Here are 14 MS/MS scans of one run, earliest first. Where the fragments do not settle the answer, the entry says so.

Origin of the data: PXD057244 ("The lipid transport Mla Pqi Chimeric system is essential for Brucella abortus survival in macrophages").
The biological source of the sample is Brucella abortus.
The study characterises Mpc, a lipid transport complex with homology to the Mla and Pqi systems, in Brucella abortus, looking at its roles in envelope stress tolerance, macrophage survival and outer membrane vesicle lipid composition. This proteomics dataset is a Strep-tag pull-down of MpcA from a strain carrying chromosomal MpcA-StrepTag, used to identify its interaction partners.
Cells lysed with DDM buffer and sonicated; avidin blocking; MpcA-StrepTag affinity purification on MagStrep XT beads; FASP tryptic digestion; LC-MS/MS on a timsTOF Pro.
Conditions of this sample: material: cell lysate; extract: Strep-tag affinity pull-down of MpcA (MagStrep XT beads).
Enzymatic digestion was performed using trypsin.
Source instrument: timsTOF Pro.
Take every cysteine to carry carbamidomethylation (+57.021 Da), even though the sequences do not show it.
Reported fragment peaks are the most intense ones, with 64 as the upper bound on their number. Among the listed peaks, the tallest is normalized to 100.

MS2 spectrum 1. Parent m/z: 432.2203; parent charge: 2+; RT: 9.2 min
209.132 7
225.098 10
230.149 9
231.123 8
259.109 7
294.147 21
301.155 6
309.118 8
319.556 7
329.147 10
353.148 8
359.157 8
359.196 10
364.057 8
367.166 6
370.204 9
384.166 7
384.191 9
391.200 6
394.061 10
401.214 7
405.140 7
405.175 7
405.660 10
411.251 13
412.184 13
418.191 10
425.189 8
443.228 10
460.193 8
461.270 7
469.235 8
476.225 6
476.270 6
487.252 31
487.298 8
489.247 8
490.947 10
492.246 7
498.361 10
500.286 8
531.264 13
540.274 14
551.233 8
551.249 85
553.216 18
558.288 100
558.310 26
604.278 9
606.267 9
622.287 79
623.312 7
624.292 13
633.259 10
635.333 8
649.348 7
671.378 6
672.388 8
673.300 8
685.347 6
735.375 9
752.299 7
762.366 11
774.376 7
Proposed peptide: AGIAGAEM(+15.99)K
Probability correct: 99%
Precursor neutral mass: 862.426 Da
Residues the ladder does not order: A1-G2, A6-E7, M8-K9
Identified fragments:
230.149: y2-CH4SO+
294.147: y2+
329.147: internal AGAE
370.204: b5+
405.140: internal GAEM(+15.99)
405.175: y3-H2O+
476.225: y4-H2O+
487.252: y5-CH4SO+
551.249: y5+
558.288: y6-CH4SO+
604.278: y6-H2O+
622.287: y6+
735.375: y7+
774.376: y8-H2O+

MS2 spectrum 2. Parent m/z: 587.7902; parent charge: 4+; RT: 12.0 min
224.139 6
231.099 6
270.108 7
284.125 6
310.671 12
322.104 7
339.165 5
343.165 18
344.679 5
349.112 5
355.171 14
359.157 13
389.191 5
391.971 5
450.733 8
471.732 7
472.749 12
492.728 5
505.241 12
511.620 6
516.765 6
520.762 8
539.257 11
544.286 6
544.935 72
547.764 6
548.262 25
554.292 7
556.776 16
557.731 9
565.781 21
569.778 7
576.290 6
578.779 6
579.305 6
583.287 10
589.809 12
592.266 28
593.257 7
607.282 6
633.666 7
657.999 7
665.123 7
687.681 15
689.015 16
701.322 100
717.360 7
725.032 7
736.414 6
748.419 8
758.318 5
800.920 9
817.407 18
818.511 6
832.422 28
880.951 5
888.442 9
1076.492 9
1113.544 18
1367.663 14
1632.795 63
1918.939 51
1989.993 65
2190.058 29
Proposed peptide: GTEAASAKPPAAEAAHAEARPCGK
Probability correct: 90%
Precursor neutral mass: 2347.132 Da
Residues the ladder does not order: G1-T2, S6-A7, P9-A11, A12-H16, A19-K24
Identified fragments:
270.108: b3-H2O+
344.679: y6++
359.157: b4+
544.935: y16+++
583.287: precursor-H2O++++
687.681: y21+++
817.407: y7+
880.951: y17++
888.442: y8+
1367.663: y13+
1632.795: y16+
1918.939: y19+
1989.993: y20+
2190.058: y22+

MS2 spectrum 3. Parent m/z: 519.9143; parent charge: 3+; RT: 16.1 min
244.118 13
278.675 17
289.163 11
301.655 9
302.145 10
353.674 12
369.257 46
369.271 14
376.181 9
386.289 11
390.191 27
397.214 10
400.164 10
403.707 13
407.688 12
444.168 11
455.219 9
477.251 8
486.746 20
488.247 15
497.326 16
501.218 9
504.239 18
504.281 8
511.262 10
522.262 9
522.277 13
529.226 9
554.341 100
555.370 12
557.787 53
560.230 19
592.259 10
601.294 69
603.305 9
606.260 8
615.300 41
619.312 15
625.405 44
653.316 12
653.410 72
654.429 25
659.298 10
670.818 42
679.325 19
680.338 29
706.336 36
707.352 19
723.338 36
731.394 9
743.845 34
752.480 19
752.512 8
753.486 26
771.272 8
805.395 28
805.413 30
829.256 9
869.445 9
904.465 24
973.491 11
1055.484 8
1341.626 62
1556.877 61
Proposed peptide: AEQDAAGWKPAEER
Probability correct: 99%
Precursor neutral mass: 1556.721 Da
Residues the ladder does not order: G7-K9, A11-R14
Identified fragments:
444.168: b4+
486.746: y8++
504.239: y4+
522.262: y9++
557.787: y10++
601.294: y5+
615.300: y11++
670.818: y12-NH3++
679.325: y12++
743.845: y13++
Probable second peptide in the scan: RVLQGVVVSDKNDK/3 at m/z 519.63, with b3+ 369.257, y3+ 376.181, b5+ 554.341, b6+ 653.410, y6+ 706.336, y8+ 904.465

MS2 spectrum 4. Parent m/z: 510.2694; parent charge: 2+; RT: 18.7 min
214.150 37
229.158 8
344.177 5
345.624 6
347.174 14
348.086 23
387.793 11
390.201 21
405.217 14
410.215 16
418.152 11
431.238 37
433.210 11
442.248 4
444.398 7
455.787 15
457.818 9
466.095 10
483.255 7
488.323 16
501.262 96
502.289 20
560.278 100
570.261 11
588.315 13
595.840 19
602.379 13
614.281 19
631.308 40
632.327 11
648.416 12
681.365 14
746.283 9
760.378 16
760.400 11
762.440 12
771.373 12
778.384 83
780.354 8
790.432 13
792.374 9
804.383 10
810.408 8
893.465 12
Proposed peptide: QLFAEQQR
Probability correct: 99%
Precursor neutral mass: 1018.524 Da
Residues the ladder does not order: Q1-L2, Q6-R8
Identified fragments:
431.238: y3+
442.248: b4-H2O+
501.262: precursor-H2O++
560.278: y4+
614.281: y5-NH3+
631.308: y5+
760.378: y6-H2O+
778.384: y6+

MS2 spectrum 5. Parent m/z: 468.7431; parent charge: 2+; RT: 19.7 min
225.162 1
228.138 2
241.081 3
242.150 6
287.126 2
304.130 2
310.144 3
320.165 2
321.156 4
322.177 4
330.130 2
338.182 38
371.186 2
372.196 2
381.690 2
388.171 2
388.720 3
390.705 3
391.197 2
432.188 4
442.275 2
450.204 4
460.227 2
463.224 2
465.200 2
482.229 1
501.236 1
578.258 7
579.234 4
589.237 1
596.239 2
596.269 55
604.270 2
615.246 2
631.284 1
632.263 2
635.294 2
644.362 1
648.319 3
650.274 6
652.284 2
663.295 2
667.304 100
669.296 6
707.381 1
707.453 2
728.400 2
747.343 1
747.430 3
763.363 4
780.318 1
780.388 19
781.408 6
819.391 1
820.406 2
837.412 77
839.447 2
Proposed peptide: VGLAEEYR
Probability correct: 99%
Precursor neutral mass: 935.472 Da
Residues the ladder does not order: Y7-R8
Identified fragments:
242.150: internal GLA
321.156: y2-NH3+
330.130: internal AEE
338.182: y2+
381.690: y6-H2O++
450.204: y3-NH3+
460.227: precursor-NH3++
578.258: y4-H2O+
596.269: y4+
650.274: y5-NH3+
667.304: y5+
763.363: y6-NH3+
780.388: y6+
837.412: y7+

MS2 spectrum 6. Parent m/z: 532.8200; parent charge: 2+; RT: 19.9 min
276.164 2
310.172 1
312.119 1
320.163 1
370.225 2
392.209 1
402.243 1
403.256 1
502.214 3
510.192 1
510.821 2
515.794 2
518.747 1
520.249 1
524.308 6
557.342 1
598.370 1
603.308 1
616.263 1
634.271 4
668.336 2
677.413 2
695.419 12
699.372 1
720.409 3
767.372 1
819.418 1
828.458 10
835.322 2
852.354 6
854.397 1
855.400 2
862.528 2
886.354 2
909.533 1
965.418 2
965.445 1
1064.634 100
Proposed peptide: NVRPPVGLGR
Probability correct: 90%
Precursor neutral mass: 1063.625 Da
Residues the ladder does not order: N1-R3, P5-V6, L8-R10
Identified fragments:
370.225: b3+
402.243: y4+
524.308: precursor-NH3++
598.370: y6+
695.419: y7+
720.409: b7+
1064.634: precursor+

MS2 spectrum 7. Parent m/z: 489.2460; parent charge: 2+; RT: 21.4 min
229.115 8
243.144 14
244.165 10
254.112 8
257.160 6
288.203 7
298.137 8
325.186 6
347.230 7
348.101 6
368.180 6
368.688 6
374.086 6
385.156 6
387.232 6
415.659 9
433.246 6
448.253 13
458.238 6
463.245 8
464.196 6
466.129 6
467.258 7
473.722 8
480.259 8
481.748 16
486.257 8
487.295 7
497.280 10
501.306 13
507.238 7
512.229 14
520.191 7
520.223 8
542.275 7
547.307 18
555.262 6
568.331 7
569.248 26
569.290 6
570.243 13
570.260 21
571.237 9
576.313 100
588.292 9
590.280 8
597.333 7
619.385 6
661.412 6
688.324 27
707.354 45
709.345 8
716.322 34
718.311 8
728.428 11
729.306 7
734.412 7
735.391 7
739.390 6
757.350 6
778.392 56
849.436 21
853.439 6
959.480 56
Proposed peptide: QAAMGAGFPK
Probability correct: 99%
Precursor neutral mass: 976.477 Da
Residues the ladder does not order: G5-A6, G7-F8, P9-K10
Identified fragments:
243.144: a3+
244.165: y2+
254.112: b3-NH3+
385.156: b4-NH3+
448.253: y4+
512.229: b6-H2O+
569.248: b7-H2O+
576.313: y6+
707.354: y7+
716.322: b8-H2O+
778.392: y8+
849.436: y9+

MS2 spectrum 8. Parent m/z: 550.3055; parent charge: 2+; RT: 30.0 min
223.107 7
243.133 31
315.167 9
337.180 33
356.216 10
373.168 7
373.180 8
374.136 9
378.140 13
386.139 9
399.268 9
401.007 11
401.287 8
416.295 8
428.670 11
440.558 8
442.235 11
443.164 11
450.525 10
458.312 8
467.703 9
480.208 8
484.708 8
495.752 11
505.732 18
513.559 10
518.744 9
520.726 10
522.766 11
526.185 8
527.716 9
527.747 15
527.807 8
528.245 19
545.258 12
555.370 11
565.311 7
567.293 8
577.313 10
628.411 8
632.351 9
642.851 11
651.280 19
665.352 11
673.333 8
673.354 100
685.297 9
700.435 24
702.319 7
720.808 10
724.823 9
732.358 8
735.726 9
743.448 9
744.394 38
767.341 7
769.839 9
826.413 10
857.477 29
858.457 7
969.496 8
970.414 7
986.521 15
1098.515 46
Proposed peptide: IELAPDGLSGK
Probability correct: 90%
Precursor neutral mass: 1098.596 Da
Residues the ladder does not order: P5-K11
Identified fragments:
243.133: b2+
315.167: internal GLSG
337.180: y7++
356.216: b3+
673.354: y7+
744.394: y8+
857.477: y9+
969.496: y10-NH3+
986.521: y10+

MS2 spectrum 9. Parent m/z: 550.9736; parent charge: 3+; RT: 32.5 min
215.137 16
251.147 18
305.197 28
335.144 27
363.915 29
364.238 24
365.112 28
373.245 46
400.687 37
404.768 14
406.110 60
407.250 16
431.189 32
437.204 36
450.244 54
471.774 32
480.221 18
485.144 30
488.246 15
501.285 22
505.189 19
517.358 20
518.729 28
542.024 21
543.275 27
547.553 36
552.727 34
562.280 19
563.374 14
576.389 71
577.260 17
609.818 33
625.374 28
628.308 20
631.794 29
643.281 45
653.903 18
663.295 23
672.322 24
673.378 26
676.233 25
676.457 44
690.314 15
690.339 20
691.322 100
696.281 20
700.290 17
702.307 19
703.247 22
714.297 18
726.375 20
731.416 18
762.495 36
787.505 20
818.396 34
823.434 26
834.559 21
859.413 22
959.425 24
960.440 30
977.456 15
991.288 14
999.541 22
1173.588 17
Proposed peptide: VLLHLVSAQEEDVAK
Probability correct: 90%
Precursor neutral mass: 1649.899 Da
Residues the ladder does not order: V1-L5, V6-S7, E10-K15
Identified fragments:
400.687: y7-H2O++
480.221: y9-NH3++
543.275: y5-H2O+
576.389: b5+
672.322: y6-H2O+
690.339: y6+
762.495: b7+
818.396: y7+
959.425: y9-NH3+

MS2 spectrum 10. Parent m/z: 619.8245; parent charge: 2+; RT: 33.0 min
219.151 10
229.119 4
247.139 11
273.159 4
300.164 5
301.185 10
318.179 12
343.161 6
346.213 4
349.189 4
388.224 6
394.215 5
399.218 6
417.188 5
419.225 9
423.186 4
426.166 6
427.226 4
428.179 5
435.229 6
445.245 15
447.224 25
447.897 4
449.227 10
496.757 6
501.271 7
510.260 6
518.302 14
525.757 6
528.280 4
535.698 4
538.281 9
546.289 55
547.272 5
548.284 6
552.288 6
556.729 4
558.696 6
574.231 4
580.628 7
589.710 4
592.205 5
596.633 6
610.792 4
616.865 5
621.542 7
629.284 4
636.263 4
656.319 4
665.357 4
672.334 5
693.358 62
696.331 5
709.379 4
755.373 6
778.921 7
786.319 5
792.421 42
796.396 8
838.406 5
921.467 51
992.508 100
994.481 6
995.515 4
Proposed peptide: LGFEMAKSLDK
Probability correct: 60%
Precursor neutral mass: 1237.634 Da
Identified fragments:
318.179: b3+
419.225: a4+
447.224: b4+
792.421: y7+
921.467: y8+

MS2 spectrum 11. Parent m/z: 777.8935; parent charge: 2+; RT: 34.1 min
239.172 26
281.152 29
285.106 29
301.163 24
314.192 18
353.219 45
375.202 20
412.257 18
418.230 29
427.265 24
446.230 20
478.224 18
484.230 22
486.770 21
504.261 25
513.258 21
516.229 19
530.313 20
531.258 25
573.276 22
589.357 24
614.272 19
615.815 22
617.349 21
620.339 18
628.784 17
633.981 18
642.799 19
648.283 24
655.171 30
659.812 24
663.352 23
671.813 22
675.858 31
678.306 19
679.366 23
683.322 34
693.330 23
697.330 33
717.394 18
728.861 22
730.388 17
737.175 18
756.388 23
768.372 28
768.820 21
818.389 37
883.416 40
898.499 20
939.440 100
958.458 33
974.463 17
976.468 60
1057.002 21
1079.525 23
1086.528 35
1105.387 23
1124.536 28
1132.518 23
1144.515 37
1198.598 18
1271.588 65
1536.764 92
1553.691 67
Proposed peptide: VAIQGFGNAGQFM(+15.99)AK
Probability correct: 90%
Precursor neutral mass: 1553.772 Da
Residues the ladder does not order: V1-I3, G5-F6, G7-N8, G10-K15
Identified fragments:
412.257: b4+
697.330: y6+
768.372: y7+
939.440: y9+
1079.525: y11-CH4SO+
1271.588: y12+

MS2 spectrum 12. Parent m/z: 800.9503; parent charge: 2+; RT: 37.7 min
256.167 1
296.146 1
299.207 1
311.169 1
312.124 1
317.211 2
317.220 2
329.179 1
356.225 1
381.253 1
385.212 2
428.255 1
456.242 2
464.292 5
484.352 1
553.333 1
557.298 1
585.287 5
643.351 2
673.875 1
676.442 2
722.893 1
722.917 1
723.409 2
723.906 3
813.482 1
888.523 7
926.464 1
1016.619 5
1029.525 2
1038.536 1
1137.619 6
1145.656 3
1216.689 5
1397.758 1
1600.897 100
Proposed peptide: GVVEAEKPDLVFLGK
Probability correct: 99%
Precursor neutral mass: 1599.886 Da
Residues the ladder does not order: G1-V2, P8-D9, G14-K15
Identified fragments:
256.167: b3+
299.207: y3-H2O+
317.220: y3+
385.212: b4+
428.255: a5+
456.242: b5+
464.292: y4+
557.298: a6+
585.287: b6+
676.442: y6+
722.917: y13++
888.523: y8+
1016.619: y9+
1038.536: b10+
1137.619: b11+
1145.656: y10+
1216.689: y11+
1397.758: b13+
1600.897: precursor+

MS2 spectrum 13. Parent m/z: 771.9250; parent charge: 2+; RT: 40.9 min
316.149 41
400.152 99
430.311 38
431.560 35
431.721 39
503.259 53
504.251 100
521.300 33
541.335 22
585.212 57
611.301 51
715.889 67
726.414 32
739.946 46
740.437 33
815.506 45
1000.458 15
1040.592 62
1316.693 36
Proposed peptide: LLEM(+15.99)PEAEALAIVK
Probability correct: 60%
Precursor neutral mass: 1541.835 Da
Identified fragments:
503.259: b4+
1000.458: b9+
1040.592: y10+
1316.693: y12+

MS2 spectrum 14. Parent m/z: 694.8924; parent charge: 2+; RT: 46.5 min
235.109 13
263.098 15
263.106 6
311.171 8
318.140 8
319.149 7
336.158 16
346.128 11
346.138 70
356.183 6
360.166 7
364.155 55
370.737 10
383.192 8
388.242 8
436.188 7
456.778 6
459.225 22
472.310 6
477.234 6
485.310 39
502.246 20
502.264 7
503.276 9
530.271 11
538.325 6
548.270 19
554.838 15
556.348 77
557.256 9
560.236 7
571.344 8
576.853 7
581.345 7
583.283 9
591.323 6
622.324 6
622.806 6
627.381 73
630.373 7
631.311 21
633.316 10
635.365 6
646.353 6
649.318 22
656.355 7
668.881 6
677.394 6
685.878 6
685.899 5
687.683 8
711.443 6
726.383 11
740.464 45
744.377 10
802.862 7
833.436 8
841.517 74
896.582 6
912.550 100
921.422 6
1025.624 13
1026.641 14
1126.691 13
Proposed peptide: DFTIATIAAPAGLK
Probability correct: 99%
Precursor neutral mass: 1387.770 Da
Residues the ladder does not order: D1-F2, P10-K14
Identified fragments:
235.109: a2+
263.106: b2+
311.171: internal AAPA
336.158: a3+
346.138: b3-H2O+
364.155: b3+
370.737: y8++
456.778: y10++
459.225: b4-H2O+
477.234: b4+
485.310: y5+
530.271: b5-H2O+
548.270: b5+
554.838: y12-H2O++
556.348: y6+
627.381: y7+
631.311: b6-H2O+
649.318: b6+
685.878: precursor-H2O++
740.464: y8+
833.436: b8+
841.517: y9+
912.550: y10+
1025.624: y11+
1126.691: y12+